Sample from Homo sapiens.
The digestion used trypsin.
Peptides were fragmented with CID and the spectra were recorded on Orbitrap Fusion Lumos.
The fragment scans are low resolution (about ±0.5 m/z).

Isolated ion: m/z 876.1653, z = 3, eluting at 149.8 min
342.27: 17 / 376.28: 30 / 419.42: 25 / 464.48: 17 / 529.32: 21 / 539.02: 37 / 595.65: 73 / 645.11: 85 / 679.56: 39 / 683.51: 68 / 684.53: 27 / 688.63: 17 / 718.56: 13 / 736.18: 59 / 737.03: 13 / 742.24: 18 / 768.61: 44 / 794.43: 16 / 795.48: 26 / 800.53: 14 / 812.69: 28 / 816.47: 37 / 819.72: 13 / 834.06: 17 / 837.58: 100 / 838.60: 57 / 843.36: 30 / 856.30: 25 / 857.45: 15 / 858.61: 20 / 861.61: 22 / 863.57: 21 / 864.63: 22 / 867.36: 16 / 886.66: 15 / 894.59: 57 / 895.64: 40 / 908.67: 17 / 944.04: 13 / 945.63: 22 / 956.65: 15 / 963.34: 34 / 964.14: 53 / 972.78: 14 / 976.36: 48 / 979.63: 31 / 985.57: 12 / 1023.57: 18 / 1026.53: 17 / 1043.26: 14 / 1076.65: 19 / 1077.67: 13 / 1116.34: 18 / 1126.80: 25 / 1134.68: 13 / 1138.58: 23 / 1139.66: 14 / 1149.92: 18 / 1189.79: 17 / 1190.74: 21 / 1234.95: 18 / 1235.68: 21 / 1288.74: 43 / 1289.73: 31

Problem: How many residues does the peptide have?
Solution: Its length is 21 residues.

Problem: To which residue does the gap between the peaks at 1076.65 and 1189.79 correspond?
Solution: The gap comes to 113.14. The residue that fits is leucine or isoleucine (L/I), residue mass 113.08.

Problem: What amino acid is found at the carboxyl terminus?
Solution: Lysine (K).

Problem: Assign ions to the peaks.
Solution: {"y1+ +K(+229.16)": 376.28, "y4+ +PPI": 683.51, "y4++": 342.27, "y6+ +PG": 837.58, "y6++": 419.42, "y7+ +G": 894.59, "y8+ +E": 1023.57, "y9+ +D": 1138.58, "b3+ +(+229.16)-LSV": 529.32, "b7+": 945.63, "b8+ +M": 1076.65, "b9+ +L": 1189.79, "b10+ +V": 1288.74, "b10++": 645.11, "b11++ +S": 688.63, "b16++": 944.04, "b17++ +G": 972.78, "y16-H2O++": 956.65, "b11-H2O++": 679.56, "b12-H2O++": 736.18, "b15-H2O++": 886.66, "y4+ isotope": 684.53, "y6+ isotope": 838.60, "b8+ isotope": 1077.67, "y9+ isotope": 1139.66, "b10+ isotope": 1289.73}

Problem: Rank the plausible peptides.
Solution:
* (+229.16)-LSVPATFMLVSLDEGPGPPIK(+229.16), 0.99

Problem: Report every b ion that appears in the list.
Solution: b3, b7, b8, b9, b10, b11, b16 and b17.